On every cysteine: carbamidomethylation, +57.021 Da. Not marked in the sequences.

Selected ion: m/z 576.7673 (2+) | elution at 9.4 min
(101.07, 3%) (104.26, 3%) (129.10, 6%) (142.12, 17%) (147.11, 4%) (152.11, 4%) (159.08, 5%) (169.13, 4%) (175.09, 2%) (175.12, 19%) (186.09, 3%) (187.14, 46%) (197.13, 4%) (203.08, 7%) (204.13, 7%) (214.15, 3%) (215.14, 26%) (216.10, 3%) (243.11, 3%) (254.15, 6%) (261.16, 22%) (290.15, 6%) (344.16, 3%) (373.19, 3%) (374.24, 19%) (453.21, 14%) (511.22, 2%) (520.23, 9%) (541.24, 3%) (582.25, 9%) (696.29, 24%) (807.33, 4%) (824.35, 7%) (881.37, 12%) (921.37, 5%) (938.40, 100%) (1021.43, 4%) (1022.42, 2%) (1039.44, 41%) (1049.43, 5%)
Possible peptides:
1. ITGGQNEYDR (prob. 99%)
Calculated monoisotopic mass: 1151.5207 Da | Matched intensity: 77% | Cleavages seen: 9 of 9 | Neutral mass: 1151.520 Da | Stretches of unproven order: none
Peaks accounted for:
(101.07, 3%) [immonium Q] (104.26, 3%) [?] (129.10, 6%) [?] (142.12, 17%) [?] (147.11, 4%) [?] (152.11, 4%) [?] (159.08, 5%) [TG internal] (169.13, 4%) [?] (175.09, 2%) [?] (175.12, 19%) [y1] (186.09, 3%) [GQ internal] (187.14, 46%) [a2] (197.13, 4%) [b2-H2O] (203.08, 7%) [?] (204.13, 7%) [?] (214.15, 3%) [?] (215.14, 26%) [b2] (216.10, 3%) [TGG internal] (243.11, 3%) [QN internal] (254.15, 6%) [b3-H2O] (261.16, 22%) [?] (290.15, 6%) [y2] (344.16, 3%) [TGGQ internal] (373.19, 3%) [?] (374.24, 19%) [?] (453.21, 14%) [y3] (511.22, 2%) [y9-H2O(2+)] (520.23, 9%) [y9(2+)] (541.24, 3%) [?] (582.25, 9%) [y4] (696.29, 24%) [y5] (807.33, 4%) [y6-NH3] (824.35, 7%) [y6] (881.37, 12%) [y7] (921.37, 5%) [y8-NH3] (938.40, 100%) [y8] (1021.43, 4%) [y9-H2O] (1022.42, 2%) [y9-NH3] (1039.44, 41%) [y9] (1049.43, 5%) [?]

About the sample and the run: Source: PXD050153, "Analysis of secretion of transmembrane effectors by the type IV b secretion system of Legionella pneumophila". Source species: Legionella pneumophila. Proteolysis: trypsin. Measured on Q Exactive (HCD).